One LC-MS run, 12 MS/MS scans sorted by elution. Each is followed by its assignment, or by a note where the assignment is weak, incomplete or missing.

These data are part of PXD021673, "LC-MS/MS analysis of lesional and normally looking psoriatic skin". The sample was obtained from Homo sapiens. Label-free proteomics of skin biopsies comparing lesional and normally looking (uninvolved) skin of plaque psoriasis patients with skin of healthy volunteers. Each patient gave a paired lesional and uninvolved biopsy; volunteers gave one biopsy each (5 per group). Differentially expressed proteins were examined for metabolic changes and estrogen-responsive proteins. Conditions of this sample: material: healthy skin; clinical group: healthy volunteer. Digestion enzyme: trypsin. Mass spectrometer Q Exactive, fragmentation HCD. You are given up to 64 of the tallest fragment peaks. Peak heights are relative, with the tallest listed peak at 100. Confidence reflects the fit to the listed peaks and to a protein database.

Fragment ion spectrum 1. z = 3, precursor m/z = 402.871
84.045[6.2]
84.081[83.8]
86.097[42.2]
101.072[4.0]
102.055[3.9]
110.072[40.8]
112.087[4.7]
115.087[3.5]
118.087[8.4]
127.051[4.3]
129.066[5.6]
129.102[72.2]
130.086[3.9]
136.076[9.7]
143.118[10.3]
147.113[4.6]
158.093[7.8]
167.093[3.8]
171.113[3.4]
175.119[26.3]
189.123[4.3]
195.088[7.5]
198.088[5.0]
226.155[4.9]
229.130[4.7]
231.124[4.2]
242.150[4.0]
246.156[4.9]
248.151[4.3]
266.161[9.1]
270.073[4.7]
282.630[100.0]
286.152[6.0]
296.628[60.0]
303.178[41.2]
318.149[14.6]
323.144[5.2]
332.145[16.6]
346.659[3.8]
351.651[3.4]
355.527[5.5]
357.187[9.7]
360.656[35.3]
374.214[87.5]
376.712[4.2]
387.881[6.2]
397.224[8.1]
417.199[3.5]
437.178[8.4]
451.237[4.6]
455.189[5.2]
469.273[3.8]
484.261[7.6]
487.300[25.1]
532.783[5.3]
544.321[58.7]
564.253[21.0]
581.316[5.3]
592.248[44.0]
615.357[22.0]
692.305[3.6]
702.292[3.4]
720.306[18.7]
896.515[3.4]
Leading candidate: N[Ammonia-loss]GDKGHAGLAGAR
Estimated confidence: 70%
Labelled peaks: y(1) (175.119); y(2) (246.156); y(3) (303.178); y(4) (374.214); y(5) (487.300); y(6) (544.321); y(7) (615.357); y(8)^2 (376.712); y(10)^2 (469.273); b(3) (270.073); b(5) (455.189); b(6) (592.248); b(6)^2 (296.628); b(7)^2 (332.145); b(8) (720.306); b(8)^2 (360.656); b(9)^2 (417.199); y(1)-NH3 (158.093); y(2)-NH3 (229.130); y(3)-NH3 (286.152); y(4)-NH3 (357.187); b(5)-H2O (437.178); b(7)-H2O^2 (323.144); b(8)-H2O (702.292); b(8)-H2O^2 (351.651); a(2) (127.051); a(6) (564.253); int(AG-CO) (101.072); int(AG) (129.066); int(GL-CO) (143.118); int(GH-CO) (167.093); int(GL) (171.113); int(GH) (195.088); int(AGL) (242.150); immonium K-NH3 (84.081); immonium L/I (86.097); immonium H (110.072); immonium R-NH3 (112.087)

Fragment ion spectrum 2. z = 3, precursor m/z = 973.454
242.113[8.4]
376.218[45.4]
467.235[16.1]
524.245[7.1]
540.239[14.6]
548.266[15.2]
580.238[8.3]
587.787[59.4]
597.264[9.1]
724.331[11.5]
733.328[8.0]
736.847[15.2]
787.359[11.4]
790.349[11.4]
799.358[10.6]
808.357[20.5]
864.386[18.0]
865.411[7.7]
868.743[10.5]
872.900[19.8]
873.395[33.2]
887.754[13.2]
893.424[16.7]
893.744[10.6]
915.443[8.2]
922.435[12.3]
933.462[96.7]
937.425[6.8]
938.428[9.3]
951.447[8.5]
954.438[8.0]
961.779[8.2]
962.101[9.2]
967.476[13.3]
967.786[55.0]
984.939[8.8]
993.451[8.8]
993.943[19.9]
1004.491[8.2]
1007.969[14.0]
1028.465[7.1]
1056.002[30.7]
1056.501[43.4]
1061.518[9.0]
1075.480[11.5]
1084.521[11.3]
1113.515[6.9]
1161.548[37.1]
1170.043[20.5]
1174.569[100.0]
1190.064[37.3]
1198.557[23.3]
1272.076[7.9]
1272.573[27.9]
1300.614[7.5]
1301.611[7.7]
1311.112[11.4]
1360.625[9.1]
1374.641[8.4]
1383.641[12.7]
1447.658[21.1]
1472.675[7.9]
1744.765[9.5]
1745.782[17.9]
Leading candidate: GPSGP[Oxidation]QGPGGPP[Oxidation]GPKGNSGEP[Oxidation]GAP[Oxidation]GSKGDTGAK
Estimated confidence: 25%
Also possible: GP[Oxidation]SGPQGPGGPP[Oxidation]GPKGNSGEP[Oxidation]GAP[Oxidation]GSKGDTGAK (10%)
Too few site-determining ions to place the modification firmly.
Labelled peaks (top candidate): y(4) (376.218); y(6) (548.266); y(10) (933.462); y(10)^2 (467.235); y(11) (1004.491); y(12) (1061.518); y(13) (1174.569); y(13)^2 (587.787); y(15) (1360.625); y(16) (1447.658); y(16)^2 (724.331); y(20)^2 (922.435); y(23)^2 (1056.002); y(24)^2 (1084.521); y(26)^2 (1161.548); y(27)^2 (1190.064); b(3) (242.113); b(6) (540.239); b(7) (597.264); b(10) (808.357); b(13) (1075.480); b(15) (1300.614); b(20) (1744.765); b(20)^2 (872.900); b(23)^2 (993.451); b(29)^2 (1272.076); y(10)-H2O (915.443); y(19)-NH3^2 (865.411); y(29)-H2O^2 (1301.611); b(7)-NH3 (580.238); b(9)-H2O (733.328); b(10)-H2O (790.349); b(19)-H2O^2 (799.358); b(20)-NH3^2 (864.386); b(23)-NH3^2 (984.939); precursor-NH3^3 (967.786); b(20)^2+i (873.395); y(23)^2+i (1056.501); b(20)+i (1745.782)

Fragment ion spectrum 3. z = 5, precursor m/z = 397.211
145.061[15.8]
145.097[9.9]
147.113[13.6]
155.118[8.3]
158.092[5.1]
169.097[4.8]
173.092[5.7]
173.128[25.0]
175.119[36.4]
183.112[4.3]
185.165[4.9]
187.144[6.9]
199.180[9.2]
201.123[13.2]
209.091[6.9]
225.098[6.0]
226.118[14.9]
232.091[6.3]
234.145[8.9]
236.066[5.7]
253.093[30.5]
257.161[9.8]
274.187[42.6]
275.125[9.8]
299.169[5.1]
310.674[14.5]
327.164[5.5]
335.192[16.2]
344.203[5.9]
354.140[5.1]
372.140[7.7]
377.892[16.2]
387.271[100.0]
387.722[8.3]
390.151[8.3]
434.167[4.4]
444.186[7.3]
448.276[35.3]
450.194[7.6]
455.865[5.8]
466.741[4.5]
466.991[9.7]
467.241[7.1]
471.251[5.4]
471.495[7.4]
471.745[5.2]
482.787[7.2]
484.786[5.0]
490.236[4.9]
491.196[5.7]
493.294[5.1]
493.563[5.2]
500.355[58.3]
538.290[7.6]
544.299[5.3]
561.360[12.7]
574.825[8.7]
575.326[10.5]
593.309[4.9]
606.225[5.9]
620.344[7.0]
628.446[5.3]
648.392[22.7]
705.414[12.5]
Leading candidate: VDHHTDKYENNKLIVR picked at isotope +1
Estimated confidence: 90%
Calculated mass: 1980.0177 Da
Protein: Coagulation factor XIII A chain (F13A1, P00488)
Residues: 63-78
Protein's organism: Homo sapiens
Labelled peaks: y(1) (175.119); y(2) (274.187); y(3) (387.271); y(4) (500.355); y(5) (628.446); y(8)^2 (493.294); y(9)^2 (574.825); y(1)-NH3 (158.092); y(2)-NH3 (257.161); int(HTD) (354.140); int(DHH) (390.151); int(DHHT) (491.196); y(9)^2+i (575.326)

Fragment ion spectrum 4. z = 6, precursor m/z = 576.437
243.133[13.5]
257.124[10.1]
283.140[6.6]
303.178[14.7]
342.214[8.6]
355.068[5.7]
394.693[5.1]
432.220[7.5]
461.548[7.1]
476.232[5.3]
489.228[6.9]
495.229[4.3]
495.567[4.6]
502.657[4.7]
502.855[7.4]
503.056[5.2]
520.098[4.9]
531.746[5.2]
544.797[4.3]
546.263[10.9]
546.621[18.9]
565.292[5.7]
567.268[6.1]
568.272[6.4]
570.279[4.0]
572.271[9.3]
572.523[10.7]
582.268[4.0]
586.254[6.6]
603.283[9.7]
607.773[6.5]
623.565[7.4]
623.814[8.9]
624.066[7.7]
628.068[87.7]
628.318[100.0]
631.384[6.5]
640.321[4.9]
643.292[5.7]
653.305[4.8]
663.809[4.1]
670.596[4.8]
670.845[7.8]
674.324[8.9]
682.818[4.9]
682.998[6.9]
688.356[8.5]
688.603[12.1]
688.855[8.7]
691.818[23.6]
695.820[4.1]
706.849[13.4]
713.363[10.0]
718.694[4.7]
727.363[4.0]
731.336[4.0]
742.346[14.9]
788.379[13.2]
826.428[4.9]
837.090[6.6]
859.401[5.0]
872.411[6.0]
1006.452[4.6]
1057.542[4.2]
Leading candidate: FGQGAHHAAGQAGNEAGRFGQGAHHAAGQAGNEAGR picked at isotope +1
Estimated confidence: 60%
Labelled peaks: y(3) (303.178); y(4) (432.220); y(5) (546.263); y(6) (603.283); y(7) (674.324); y(9) (859.401); b(11)^2 (531.746); b(12)^2 (567.268); y(6)-NH3 (586.254)

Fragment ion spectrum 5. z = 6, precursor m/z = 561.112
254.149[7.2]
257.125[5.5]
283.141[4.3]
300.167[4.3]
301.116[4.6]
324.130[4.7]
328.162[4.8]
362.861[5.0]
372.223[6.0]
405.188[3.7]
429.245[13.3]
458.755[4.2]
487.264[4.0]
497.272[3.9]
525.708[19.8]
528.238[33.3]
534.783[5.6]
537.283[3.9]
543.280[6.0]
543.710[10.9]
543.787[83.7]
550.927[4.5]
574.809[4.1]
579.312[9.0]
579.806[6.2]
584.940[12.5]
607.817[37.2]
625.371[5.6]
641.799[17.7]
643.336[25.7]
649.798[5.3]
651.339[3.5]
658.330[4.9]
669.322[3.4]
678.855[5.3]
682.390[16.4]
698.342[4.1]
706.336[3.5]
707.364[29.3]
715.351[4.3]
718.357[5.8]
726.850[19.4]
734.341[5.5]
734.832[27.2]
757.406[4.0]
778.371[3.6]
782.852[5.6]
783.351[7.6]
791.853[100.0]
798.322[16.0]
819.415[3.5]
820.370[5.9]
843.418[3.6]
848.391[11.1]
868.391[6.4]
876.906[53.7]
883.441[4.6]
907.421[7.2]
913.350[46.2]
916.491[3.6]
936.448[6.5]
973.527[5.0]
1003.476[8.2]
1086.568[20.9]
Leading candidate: DGQP[Oxidation]GHKGERGYP[Oxidation]GNIGPVGAAGAP[Oxidation]GPHGPVGPAGK
Estimated confidence: 60%
Labelled peaks: y(4) (372.223); y(5) (429.245); y(7) (625.371); y(8) (682.390); y(10) (916.491); y(10)^2 (458.755); y(11) (973.527); y(11)^2 (487.264); y(12) (1086.568); y(12)^2 (543.787); y(12)^3 (362.861); y(13)^2 (579.312); y(14)^2 (607.817); y(15)^2 (643.336); y(16)^2 (678.855); y(17)^2 (707.364); y(19)^3 (537.283); b(3) (301.116); b(12)^2 (649.798); b(14)^2 (734.832); b(15)^2 (791.853); b(15)^3 (528.238); b(16)^2 (848.391); b(17)^2 (876.906); b(17)^3 (584.940); b(20)^2 (1003.476); b(20)^3 (669.322); b(15)-H2O^2 (782.852); b(17)-NH3^2 (868.391); int(GPV) (254.149); int(GAAG) (257.125); int(GPAG) (283.141); int(P[Oxidation]GPH) (405.188); b(15)-H2O^2+i (783.351)

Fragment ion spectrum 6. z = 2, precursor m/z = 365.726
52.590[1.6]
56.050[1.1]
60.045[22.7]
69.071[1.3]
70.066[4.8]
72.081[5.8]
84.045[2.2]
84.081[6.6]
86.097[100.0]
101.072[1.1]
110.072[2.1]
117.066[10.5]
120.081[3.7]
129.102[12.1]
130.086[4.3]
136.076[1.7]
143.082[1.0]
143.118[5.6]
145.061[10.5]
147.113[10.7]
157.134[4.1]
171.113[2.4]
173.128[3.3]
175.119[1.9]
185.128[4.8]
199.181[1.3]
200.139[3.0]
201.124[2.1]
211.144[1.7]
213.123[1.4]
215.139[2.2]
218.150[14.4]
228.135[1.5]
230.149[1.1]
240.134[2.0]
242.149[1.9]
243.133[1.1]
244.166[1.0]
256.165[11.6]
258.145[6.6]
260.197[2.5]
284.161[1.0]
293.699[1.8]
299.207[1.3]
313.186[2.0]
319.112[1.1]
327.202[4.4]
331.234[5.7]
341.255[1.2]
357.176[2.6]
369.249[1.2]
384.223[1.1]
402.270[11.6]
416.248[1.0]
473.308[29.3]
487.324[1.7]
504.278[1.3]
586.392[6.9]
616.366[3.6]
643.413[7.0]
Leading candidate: SGLAALAK
Estimated confidence: 99%
Calculated mass: 729.4385 Da
Protein: Fatty acid synthase (FASN, P49327)
Residues: 336-343
Protein's organism: Homo sapiens
Cleavage: one end was not made by the enzyme
Labelled peaks: y(1) (147.113); y(2) (218.150); y(3) (331.234); y(4) (402.270); y(5) (473.308); y(6) (586.392); y(6)^2 (293.699); y(7) (643.413); b(2) (145.061); b(3) (258.145); y(1)-H2O (129.102); y(1)-NH3 (130.086); y(2)-H2O (200.139); y(2)-NH3 (201.124); b(3)-H2O (240.134); a(1) (60.045); a(2) (117.066); a(3) (230.149); int(AA) (143.082); int(GL-CO) (143.118); int(LA-CO) (157.134); int(GL) (171.113); int(LA) (185.128); int(GLA) (242.149); int(LAA) (256.165); int(GLAA) (313.186); int(AALA) (327.202); int(LAAL) (369.249); immonium K-NH3 (84.081); immonium L/I (86.097)

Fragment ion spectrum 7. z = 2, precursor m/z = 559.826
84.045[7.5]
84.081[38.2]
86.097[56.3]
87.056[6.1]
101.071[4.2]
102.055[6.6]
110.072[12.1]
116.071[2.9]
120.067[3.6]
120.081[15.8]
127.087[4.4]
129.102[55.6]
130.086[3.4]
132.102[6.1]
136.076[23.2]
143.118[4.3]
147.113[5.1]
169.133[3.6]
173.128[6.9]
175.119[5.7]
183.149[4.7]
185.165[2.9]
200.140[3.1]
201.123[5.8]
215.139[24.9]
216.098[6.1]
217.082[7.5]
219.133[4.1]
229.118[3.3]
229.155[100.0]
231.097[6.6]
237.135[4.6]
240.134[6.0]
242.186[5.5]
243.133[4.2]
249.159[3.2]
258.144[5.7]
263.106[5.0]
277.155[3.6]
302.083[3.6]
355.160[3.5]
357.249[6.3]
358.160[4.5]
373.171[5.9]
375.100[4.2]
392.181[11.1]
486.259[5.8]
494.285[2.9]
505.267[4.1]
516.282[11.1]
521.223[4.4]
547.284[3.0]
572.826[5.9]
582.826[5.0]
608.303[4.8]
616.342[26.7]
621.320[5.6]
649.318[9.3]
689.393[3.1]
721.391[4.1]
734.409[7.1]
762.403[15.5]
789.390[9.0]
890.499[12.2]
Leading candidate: KEDLYLKPI
Estimated confidence: 99%
Calculated mass: 1117.6383 Da
Protein: Elongation factor 2 (EEF2, P13639)
Residues: 439-447
Protein's organism: Homo sapiens
Cleavage: one end was not made by the enzyme
Labelled peaks: y(1) (132.102); y(2) (229.155); y(3) (357.249); b(2) (258.144); b(3) (373.171); b(4) (486.259); b(5) (649.318); b(6) (762.403); b(7) (890.499); b(2)-H2O (240.134); b(3)-H2O (355.160); a(5) (621.320); a(6) (734.409); int(EDL) (358.160); int(DLY) (392.181); int(DLYL) (505.267); int(EDLY) (521.223); immonium E-H2O (84.045); immonium K-NH3 (84.081); immonium L/I (86.097); immonium E (102.055); immonium Y (136.076)

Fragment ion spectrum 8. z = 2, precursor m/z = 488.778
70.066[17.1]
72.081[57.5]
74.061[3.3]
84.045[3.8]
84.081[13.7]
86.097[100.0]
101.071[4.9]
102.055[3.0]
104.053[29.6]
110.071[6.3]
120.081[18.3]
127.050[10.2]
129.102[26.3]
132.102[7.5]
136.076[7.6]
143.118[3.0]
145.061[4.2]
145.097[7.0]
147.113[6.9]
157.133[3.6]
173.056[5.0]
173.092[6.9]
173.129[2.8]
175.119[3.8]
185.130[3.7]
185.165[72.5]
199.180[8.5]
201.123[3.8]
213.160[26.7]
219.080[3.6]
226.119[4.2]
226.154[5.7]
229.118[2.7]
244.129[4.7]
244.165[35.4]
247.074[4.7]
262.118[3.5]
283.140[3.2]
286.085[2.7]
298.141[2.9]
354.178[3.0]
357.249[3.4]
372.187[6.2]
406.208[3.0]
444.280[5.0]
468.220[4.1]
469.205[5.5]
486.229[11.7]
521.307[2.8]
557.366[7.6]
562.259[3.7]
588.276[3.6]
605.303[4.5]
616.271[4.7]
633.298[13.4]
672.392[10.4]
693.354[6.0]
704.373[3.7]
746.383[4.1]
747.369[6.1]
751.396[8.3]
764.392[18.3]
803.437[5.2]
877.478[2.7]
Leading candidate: VLAGDKNFI
Estimated confidence: 75%
Labelled peaks: y(1) (132.102); y(4) (521.307); y(6) (693.354); y(7) (764.392); y(8) (877.478); b(2) (213.160); y(7)-H2O (746.383); y(7)-NH3 (747.369); a(2) (185.165); int(GD-CO) (145.061); int(LA-CO) (157.133); int(GD) (173.056); int(LA) (185.130); int(DK) (244.129); int(NF) (262.118); int(AGDK) (372.187); immonium V (72.081); immonium K-NH3 (84.081); immonium L/I (86.097); immonium F (120.081)

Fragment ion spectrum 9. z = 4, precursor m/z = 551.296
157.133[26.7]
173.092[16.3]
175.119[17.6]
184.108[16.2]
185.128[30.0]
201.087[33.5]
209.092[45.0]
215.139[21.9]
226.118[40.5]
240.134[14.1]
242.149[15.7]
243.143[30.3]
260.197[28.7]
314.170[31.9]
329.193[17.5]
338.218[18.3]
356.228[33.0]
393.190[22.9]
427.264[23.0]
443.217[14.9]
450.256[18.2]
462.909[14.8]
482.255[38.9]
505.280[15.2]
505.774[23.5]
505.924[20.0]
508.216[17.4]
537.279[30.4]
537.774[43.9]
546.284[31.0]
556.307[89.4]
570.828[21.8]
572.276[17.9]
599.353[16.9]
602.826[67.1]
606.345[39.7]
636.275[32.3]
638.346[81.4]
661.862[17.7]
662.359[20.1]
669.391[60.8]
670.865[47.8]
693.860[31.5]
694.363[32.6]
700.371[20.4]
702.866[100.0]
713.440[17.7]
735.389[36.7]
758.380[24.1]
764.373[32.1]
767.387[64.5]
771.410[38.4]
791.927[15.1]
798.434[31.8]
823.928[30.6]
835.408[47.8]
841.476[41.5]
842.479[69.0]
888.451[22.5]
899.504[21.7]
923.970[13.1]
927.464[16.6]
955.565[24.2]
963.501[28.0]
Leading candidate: none found

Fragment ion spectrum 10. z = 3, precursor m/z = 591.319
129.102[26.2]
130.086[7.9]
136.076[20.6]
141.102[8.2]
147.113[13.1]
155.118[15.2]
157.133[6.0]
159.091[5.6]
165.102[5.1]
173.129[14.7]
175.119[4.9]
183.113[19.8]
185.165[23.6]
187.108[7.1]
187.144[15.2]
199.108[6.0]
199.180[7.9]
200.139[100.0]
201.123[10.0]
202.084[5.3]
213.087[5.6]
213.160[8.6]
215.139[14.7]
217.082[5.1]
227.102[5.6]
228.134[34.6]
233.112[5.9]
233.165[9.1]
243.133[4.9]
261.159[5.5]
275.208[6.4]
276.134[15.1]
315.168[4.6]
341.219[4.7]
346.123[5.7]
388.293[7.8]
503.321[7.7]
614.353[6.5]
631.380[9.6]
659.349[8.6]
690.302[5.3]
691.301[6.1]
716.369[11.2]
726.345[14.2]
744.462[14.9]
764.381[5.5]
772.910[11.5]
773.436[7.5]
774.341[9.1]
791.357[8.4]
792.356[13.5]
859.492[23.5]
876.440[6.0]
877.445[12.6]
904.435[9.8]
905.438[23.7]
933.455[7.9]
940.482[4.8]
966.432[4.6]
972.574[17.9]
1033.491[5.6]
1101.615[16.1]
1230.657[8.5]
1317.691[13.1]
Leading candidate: NILNSEELDIQDLKK
Estimated confidence: 99%
Calculated mass: 1770.9363 Da
Protein: Apolipoprotein B-100 (APOB, P04114)
Residues: 599-613
Protein's organism: Homo sapiens
Cleavage: one end was not made by the enzyme
Labelled peaks: y(1) (147.113); y(2) (275.208); y(3) (388.293); y(4) (503.321); y(5) (631.380); y(6) (744.462); y(7) (859.492); y(8) (972.574); y(9) (1101.615); y(10) (1230.657); y(11) (1317.691); y(11)^2 (659.349); y(12)^2 (716.369); y(13)^2 (772.910); b(2) (228.134); b(3) (341.219); y(1)-H2O (129.102); y(1)-NH3 (130.086); y(5)-NH3 (614.353); a(2) (200.139); int(NS) (202.084); int(EL-CO) (215.139); int(SE) (217.082); int(EL) (243.133); int(LNS) (315.168); int(SEE) (346.123)

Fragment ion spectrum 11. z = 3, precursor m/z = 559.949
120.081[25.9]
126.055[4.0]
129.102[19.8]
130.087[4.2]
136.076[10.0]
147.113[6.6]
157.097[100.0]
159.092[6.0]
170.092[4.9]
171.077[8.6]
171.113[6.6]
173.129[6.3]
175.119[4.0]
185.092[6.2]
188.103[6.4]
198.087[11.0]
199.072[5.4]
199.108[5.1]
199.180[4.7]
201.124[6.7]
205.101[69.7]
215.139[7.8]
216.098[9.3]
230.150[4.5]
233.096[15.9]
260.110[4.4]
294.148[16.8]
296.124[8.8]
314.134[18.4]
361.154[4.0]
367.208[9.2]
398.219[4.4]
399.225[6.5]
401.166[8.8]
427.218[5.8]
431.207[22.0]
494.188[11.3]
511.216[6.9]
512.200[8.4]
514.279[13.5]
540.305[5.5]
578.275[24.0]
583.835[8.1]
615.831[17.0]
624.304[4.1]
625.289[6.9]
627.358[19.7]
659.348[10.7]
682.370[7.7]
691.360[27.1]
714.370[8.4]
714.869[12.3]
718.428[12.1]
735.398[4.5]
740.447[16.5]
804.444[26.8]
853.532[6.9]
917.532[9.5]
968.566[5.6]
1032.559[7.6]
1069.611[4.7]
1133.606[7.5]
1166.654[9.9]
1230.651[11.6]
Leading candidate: TMQSPTDILLFHM[Oxidation]K
Estimated confidence: 99%
Calculated mass: 1676.8266 Da
Protein: Collagen alpha-2(VI) chain (COL6A2, P12110)
Residues: 58-71
Protein's organism: Homo sapiens
Cleavage: one end was not made by the enzyme
Labelled peaks: y(1) (147.113); y(2) (294.148); y(3) (431.207); y(4) (578.275); y(5) (691.360); y(6) (804.444); y(7) (917.532); y(8) (1032.559); y(9) (1133.606); y(10) (1230.651); y(10)^2 (615.831); y(11)^2 (659.348); b(2) (233.096); b(3) (361.154); y(1)-H2O (129.102); y(1)-NH3 (130.087); y(2)-CH4SO (230.150); y(3)-CH4SO (367.208); y(4)-CH4SO (514.279); y(5)-CH4SO (627.358); y(6)-CH4SO (740.447); y(7)-CH4SO (853.532); y(9)-CH4SO (1069.611); y(10)-CH4SO (1166.654); y(10)-CH4SO^2 (583.835); y(12)-H2O^2 (714.370); y(12)-NH3^2 (714.869); a(2) (205.101); int(SP-CO) (157.097); int(PT-CO) (171.113); int(SP) (185.092); int(QS-CO) (188.103); int(QS-H2O) (198.087); int(PT) (199.108); int(QS) (216.098); int(PTD-H2O) (296.124); int(PTD) (314.134); int(LFH) (398.219); int(SPTD) (401.166); int(PTDI) (427.218); int(PTDIL) (540.305); immonium F (120.081)

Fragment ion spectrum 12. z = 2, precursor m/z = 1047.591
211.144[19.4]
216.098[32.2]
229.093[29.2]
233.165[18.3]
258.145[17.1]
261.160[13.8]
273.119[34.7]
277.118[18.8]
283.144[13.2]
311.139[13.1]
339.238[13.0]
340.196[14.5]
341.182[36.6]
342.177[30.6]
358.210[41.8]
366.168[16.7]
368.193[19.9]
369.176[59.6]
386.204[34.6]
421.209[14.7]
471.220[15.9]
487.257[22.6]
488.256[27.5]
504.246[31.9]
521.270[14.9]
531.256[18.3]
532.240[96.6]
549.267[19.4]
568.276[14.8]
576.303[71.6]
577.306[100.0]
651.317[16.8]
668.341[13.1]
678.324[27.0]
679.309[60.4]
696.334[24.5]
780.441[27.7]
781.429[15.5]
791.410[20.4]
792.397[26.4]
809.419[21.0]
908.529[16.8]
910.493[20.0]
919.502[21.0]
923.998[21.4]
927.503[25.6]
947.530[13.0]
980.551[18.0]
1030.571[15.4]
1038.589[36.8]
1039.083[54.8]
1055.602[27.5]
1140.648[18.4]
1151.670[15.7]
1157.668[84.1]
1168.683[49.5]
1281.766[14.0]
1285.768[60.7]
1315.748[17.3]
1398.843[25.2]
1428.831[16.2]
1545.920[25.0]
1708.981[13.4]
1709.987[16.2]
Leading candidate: QSGLYFIKPLKANQQFLV
Estimated confidence: 90%
Calculated mass: 2093.1673 Da
Protein: Fibrinogen gamma chain (FGG, P02679)
Residues: 189-206
Protein's organism: Homo sapiens
Cleavage: one end was not made by the enzyme
Labelled peaks: y(8) (947.530); y(10) (1157.668); y(11) (1285.768); y(12) (1398.843); y(13) (1545.920); y(14) (1708.981); b(2) (216.098); b(3) (273.119); b(4) (386.204); b(5) (549.267); b(6) (696.334); b(7) (809.419); y(10)-NH3 (1140.648); b(4)-H2O (368.193); b(4)-NH3 (369.176); b(5)-H2O (531.256); b(5)-NH3 (532.240); b(6)-H2O (678.324); b(6)-NH3 (679.309); b(7)-H2O (791.410); b(7)-NH3 (792.397); b(8)-H2O (919.502); b(16)-NH3^2 (923.998); a(4) (358.210); a(5) (521.270); a(6) (668.341); a(7) (781.429); precursor-H2O^2 (1038.589); precursor-NH3^2 (1039.083); int(PL) (211.144); int(FI-CO) (233.165); int(SGL) (258.145); int(FI) (261.160); int(YF-CO) (283.144); int(YF) (311.139); int(IKP) (339.238); int(SGLY) (421.209); y(14)+i (1709.987)